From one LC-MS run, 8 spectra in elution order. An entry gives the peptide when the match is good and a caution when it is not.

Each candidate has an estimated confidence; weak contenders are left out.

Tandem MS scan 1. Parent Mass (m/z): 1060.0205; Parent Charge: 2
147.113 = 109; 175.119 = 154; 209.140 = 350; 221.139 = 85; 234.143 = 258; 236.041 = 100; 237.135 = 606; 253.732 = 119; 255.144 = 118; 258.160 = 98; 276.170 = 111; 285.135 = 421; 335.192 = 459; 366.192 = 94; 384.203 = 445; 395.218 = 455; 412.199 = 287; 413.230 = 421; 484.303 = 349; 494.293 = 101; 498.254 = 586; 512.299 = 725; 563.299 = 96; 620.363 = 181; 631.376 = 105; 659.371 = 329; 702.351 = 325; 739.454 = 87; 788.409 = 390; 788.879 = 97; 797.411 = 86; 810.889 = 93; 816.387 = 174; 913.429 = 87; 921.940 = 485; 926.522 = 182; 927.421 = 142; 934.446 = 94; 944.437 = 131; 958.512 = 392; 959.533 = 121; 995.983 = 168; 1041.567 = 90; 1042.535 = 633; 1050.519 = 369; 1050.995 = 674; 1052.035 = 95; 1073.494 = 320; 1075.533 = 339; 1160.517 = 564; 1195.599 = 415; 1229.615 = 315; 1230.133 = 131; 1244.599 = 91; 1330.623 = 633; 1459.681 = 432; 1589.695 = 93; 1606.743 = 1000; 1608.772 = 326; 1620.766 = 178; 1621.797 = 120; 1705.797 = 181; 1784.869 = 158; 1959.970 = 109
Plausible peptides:
1) KFHVFEGLSEQNGFYTSK with an M+1 precursor - secure, 99%
Ions assigned: 147.113 y1; 209.140 internal HV-CO; 234.143 y2; 237.135 internal HV; 258.160 b2-H2O; 276.170 b2; 285.135 internal FH; 335.192 y3; 384.203 internal FHV; 395.218 b3-H2O; 413.230 b3; 484.303 a4; 494.293 b4-H2O; 498.254 y4; 512.299 b4; 659.371 b5; 702.351 y6; 788.409 b6; 810.889 b14^2+; 816.387 y7; 913.429 y16-NH3^2+; 921.940 y16^2+; 927.421 y8-NH3; 934.446 b16-NH3^2+; 944.437 y8; 958.512 b8; 1050.519 p-H2O^2+; 1050.995 p-NH3^2+; 1073.494 y9; 1160.517 y10; 1330.623 y12; 1459.681 y13; 1589.695 y14-NH3; 1606.743 y14; 1620.766 b14; 1705.797 y15

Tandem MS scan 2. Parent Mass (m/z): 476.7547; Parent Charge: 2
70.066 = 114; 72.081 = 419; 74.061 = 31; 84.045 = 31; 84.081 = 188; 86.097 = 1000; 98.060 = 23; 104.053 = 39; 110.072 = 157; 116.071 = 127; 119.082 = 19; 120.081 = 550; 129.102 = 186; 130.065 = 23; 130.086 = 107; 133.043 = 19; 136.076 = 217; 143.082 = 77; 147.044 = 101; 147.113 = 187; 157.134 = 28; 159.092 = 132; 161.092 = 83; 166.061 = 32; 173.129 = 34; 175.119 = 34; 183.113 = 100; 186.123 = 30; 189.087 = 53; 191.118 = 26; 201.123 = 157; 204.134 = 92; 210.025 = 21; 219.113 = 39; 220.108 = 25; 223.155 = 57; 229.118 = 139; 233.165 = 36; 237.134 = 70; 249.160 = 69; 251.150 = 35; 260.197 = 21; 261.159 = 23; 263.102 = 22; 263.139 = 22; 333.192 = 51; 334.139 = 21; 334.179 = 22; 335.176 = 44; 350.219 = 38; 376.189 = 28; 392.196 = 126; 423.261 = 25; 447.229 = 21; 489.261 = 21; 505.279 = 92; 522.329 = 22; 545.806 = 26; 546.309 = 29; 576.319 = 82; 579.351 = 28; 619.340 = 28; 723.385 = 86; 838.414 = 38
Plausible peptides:
1) LDFALGMGK with an M+1 precursor - secure, 99%
Ions assigned: 84.081 Imm-K-NH3; 86.097 Imm-L/I; 104.053 Imm-M; 120.081 Imm-F; 129.102 y1-H2O; 130.086 y1-NH3; 147.113 y1; 186.123 y2-H2O; 191.118 internal FA-CO; 201.123 a2; 204.134 y2; 219.113 internal FA; 229.118 b2; 263.102 internal DF; 334.139 internal DFA; 335.176 y3; 376.189 b3; 392.196 y4; 447.229 b4; 505.279 y5; 576.319 y6; 723.385 y7; 838.414 y8

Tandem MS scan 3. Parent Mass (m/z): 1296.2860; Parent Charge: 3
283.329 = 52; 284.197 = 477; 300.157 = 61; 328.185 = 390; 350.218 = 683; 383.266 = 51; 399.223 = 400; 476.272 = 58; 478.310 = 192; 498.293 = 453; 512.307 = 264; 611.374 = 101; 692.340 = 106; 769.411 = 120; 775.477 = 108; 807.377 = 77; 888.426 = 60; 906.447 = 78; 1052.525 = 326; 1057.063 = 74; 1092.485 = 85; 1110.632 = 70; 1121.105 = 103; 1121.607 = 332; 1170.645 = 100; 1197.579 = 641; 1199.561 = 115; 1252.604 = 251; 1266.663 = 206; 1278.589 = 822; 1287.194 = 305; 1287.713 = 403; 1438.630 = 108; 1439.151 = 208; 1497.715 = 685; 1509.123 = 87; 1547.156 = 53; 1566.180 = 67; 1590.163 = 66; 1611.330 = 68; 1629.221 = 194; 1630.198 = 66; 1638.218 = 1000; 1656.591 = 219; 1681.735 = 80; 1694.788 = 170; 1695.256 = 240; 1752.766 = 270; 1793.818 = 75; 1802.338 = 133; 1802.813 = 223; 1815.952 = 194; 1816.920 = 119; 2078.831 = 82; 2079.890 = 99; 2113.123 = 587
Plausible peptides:
1) AVIVDLPSSEGQNTAQEFGSHC[Carbamidomethyl]TFIPGHVDSESEIK with an M+1 precursor - favoured, 80%
2) AVIVDLPSSEGQN[Deamidated]TAQEFGSHC[Carbamidomethyl]TFIPGHVDSESEIK - outside chance, 5%
The 1 Da shift has two readings: isotope or deamidation.
Ions assigned (first sequence): 284.197 b3; 328.185 internal IVD; 383.266 b4; 476.272 y4; 498.293 b5; 611.374 b6; 692.340 y6; 807.377 y7; 888.426 y8-H2O; 906.447 y8; 1197.579 y11; 1629.221 y30-H2O^2+; 1638.218 y30^2+; 1694.788 y31^2+

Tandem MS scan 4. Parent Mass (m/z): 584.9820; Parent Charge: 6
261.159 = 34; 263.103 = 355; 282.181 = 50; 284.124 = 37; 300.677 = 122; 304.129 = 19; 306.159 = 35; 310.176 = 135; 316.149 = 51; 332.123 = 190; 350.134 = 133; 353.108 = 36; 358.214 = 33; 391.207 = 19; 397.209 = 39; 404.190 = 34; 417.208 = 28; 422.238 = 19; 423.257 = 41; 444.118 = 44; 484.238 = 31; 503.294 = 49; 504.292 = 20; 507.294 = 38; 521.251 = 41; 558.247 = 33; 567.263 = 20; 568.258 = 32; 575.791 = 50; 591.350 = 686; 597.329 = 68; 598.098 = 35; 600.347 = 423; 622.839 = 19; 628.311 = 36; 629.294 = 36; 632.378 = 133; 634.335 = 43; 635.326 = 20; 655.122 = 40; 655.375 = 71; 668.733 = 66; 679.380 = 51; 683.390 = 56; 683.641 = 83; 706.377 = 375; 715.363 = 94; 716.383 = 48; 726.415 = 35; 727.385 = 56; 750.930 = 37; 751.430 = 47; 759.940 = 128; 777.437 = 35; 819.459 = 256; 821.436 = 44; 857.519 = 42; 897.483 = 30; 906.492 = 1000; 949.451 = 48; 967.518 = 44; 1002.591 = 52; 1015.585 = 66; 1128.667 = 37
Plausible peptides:
1) AQEDC[Carbamidomethyl]GILTEHFVPFLKPGHVIGTPKPLFQK with an M+1 precursor - uncertain, 60%
Ions assigned: 422.238 y3; 632.378 y5; 668.733 y18^3+; 750.930 y14-H2O^2+; 751.430 y14-NH3^2+; 759.940 y14^2+; 857.519 y7; 1002.591 y18^2+; 1015.585 y9; 1128.667 y10

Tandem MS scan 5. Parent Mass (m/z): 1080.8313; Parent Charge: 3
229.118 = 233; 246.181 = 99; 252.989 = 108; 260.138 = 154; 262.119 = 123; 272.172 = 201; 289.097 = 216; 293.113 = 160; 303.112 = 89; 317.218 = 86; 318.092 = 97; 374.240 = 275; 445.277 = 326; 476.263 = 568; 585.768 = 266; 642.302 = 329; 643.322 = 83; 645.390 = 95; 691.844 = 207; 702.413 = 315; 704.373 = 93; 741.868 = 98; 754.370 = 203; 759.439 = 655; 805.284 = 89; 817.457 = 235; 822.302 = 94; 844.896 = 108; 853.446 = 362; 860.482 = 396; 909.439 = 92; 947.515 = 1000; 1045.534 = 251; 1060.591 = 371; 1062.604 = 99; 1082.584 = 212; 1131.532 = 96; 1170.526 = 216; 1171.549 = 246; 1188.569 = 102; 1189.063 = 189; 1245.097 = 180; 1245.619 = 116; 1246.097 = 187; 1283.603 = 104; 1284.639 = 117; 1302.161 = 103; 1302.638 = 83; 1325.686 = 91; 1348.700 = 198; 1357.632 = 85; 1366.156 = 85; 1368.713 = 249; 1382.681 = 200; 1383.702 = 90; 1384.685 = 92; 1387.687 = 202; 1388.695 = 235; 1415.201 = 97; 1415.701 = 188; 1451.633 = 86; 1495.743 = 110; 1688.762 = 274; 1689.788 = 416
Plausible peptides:
1) FNVGEDC[Carbamidomethyl]PVFDGLYEFC[Carbamidomethyl]QLSTGGSIAGAVK with an M+3 precursor - favoured, 80%
2) FN[Deamidated]VGEDC[Carbamidomethyl]PVFDGLYEFC[Carbamidomethyl]QLSTGGSIAGAVK with an M+2 precursor - outside chance, 10%
The 1 Da shift has two readings: isotope or deamidation.
Ions assigned (first sequence): 246.181 y2; 262.119 b2; 317.218 y3; 374.240 y4; 445.277 y5; 645.390 y7; 702.413 y8; 759.439 y9; 805.284 b7-NH3; 822.302 b7; 860.482 y10; 947.515 y11; 1060.591 y12; 1348.700 y14; 1495.743 y15

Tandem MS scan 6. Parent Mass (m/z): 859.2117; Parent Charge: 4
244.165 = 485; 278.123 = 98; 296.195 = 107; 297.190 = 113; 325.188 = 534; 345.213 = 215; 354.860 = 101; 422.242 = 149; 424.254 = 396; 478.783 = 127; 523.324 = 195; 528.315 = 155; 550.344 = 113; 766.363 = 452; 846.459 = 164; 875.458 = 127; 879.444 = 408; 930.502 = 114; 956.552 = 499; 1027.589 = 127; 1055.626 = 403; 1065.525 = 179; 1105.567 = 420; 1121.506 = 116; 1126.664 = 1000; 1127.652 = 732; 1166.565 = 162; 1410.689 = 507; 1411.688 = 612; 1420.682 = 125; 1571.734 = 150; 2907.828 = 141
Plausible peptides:
1) FLDRLPTLVAPGGIVVLTC[Carbamidomethyl]PFTWLEEYTPK with an M+1 precursor - probable, 90%
Ions assigned: 244.165 y2; 325.188 internal VAPG; 345.213 y3; 422.242 b7^2+; 424.254 internal PGGIV; 478.783 b8^2+; 523.324 internal PGGIVV; 528.315 b9^2+; 766.363 y6; 879.444 y7; 956.552 b8; 1055.626 b9; 1065.525 y8; 1105.567 y19^2+; 1126.664 b10; 1166.565 y9; 1410.689 y11; 1411.688 y11 isotope

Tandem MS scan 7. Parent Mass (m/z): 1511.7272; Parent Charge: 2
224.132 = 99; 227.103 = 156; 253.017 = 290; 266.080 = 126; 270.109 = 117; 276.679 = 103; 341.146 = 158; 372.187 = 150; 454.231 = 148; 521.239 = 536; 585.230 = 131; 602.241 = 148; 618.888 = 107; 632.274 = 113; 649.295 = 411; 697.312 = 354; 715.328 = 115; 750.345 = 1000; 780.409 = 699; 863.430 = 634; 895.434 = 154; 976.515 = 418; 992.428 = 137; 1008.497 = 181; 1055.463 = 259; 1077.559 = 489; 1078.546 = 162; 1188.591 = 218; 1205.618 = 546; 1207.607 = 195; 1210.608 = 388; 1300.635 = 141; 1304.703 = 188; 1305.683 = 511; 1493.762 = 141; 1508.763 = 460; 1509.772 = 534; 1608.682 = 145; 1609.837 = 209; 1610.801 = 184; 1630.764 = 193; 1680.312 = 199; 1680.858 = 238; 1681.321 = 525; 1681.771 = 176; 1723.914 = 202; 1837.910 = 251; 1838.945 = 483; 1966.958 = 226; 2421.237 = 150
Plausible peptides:
1) SGDVENPENLQ[Deamidated]DLTGFVQTLLTQMQDK with an M+1 precursor - favoured, 70%
2) SGDVENPENLQDLTGFVQTLLTQMQDK with an M+2 precursor - outside chance, 15%
The 1 Da shift has two readings: isotope or deamidation.
Ions assigned (first sequence): 227.103 internal PE; 341.146 b4-H2O; 372.187 y3-H2O; 454.231 internal PENL; 521.239 y4; 602.241 b6; 632.274 y5-NH3; 649.295 y5; 750.345 y6; 863.430 y7; 976.515 y8; 1055.463 b10; 1077.559 y9; 1188.591 y10-NH3; 1205.618 y10; 1210.608 y21^2+; 1304.703 y11; 1508.763 y13; 1509.772 y13 isotope; 1609.837 y14; 1837.910 y16; 1966.958 y17

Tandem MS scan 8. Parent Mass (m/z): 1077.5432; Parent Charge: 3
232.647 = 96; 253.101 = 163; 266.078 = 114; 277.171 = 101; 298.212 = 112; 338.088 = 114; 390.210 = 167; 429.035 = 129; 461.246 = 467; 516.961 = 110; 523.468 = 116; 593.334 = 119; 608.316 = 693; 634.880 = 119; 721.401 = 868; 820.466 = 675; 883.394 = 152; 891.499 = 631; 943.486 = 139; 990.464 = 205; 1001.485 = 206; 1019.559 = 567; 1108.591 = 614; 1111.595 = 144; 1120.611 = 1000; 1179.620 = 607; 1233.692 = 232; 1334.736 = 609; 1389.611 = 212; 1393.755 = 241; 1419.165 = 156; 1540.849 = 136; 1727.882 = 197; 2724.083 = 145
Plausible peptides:
1) EDWKLDTLC[Carbamidomethyl]DLYETLTITQAVIFANTR with an M+1 precursor - probable, 90%
Ions assigned: 390.210 y3; 461.246 y4; 608.316 y5; 721.401 y6; 820.466 y7; 883.394 b14-NH3^2+; 891.499 y8; 990.464 b16-NH3^2+; 1001.485 b8; 1019.559 y9; 1120.611 y10; 1233.692 y11; 1334.736 y12; 1389.611 b11

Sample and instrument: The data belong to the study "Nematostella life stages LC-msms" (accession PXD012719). This sample is of Nematostella vectensis origin. Enzyme used for proteolysis: trypsin. Spectra from Q Exactive, fragmentation method HCD.